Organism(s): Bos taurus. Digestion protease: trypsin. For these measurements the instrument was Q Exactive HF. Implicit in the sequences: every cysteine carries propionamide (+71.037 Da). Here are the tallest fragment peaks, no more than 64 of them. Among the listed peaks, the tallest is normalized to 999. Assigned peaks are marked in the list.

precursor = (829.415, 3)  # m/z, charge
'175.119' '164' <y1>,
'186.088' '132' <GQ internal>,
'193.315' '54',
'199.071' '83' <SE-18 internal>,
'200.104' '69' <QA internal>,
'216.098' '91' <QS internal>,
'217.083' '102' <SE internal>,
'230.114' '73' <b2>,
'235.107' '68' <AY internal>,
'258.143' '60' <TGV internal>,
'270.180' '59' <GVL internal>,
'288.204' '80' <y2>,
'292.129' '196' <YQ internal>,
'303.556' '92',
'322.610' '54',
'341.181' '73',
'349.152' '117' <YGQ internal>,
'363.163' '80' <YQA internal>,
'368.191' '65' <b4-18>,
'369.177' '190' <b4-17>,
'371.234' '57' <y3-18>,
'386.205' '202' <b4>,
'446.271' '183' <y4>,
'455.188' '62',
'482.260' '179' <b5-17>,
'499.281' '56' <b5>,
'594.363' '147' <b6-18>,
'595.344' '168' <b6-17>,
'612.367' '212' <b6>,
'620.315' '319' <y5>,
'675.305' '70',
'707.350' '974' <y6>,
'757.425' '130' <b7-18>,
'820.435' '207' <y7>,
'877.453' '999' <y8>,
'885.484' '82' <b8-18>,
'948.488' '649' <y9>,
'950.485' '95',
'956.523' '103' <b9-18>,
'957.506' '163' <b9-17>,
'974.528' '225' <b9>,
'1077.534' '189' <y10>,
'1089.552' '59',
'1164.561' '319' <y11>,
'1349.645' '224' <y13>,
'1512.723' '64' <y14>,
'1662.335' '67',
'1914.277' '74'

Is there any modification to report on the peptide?
No modification to report.

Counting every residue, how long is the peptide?
23 amino acid residues.

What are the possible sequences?
QTGVLLYQAYGQSEAGISCGTLR
Certainty: 0.99
Also possible: none in contention

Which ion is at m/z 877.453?
m/z 877.453 is identified as y8, representing the last 8 residues (GISCGTLR), charge 1+.

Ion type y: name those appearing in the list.
y1, y2, y4, y5, y6, y7, y8, y9, y10, y11, y13 and y14.

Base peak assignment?
The ion y8 accounts for m/z 877.453: the last 8 residues (GISCGTLR), charge 1+.

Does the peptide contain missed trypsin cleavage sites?
There are none.